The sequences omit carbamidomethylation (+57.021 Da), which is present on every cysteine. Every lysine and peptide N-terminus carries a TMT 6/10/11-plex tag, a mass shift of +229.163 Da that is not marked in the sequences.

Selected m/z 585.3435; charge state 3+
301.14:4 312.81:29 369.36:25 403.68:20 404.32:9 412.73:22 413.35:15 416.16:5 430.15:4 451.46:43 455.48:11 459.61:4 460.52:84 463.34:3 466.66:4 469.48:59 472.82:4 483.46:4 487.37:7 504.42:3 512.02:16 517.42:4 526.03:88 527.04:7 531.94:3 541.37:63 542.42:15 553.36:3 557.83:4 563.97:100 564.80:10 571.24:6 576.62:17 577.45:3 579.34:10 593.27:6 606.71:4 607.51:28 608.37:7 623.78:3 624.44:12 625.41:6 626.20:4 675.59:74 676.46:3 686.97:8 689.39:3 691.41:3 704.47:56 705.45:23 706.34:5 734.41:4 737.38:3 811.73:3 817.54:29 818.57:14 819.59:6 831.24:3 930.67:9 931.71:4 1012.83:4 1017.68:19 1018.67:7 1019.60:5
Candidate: GAEHLSLLYPVAVR
Estimated confidence: confident
Modified residues: only the fixed ones; Chemical formula: C78[13C]4H133N20[15N]O21; Calculated monoisotopic mass: 1753.0089 Da; Cleavages seen: 8 of 13; Source protein: SH2 domain-containing adapter protein B (SHB, Q15464); Organism: Homo sapiens; Measured neutral mass: 1753.009 Da; Order not shown by the fragments: A2-E3, P10-R14
Matched peaks: 312.81 -> b4++, 369.36 -> b5++, 412.73 -> b6++, 460.52 -> b7-H2O++ or y12-H2O+++, 469.48 -> b7++, 487.37 -> b3+, 526.03 -> b8++, 541.37 -> y5+, 542.42 -> y5+ M+1, 607.51 -> b9++, 624.44 -> b4+, 704.47 -> y6+, 734.41 -> y13++, 737.38 -> b5+, 817.54 -> y7+, 818.57 -> y7+ M+1, 930.67 -> y8+, 931.71 -> y8+ M+1, 1017.68 -> y9+, 1018.67 -> y9+ M+1

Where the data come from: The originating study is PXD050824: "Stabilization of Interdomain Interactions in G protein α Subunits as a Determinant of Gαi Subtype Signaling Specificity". Sample organism: Homo sapiens. Protease for the digest: trypsin. The peptide ions were fragmented by CID; the mass spectrometer was Orbitrap Fusion. Fragment m/z values are accurate only to about 0.5.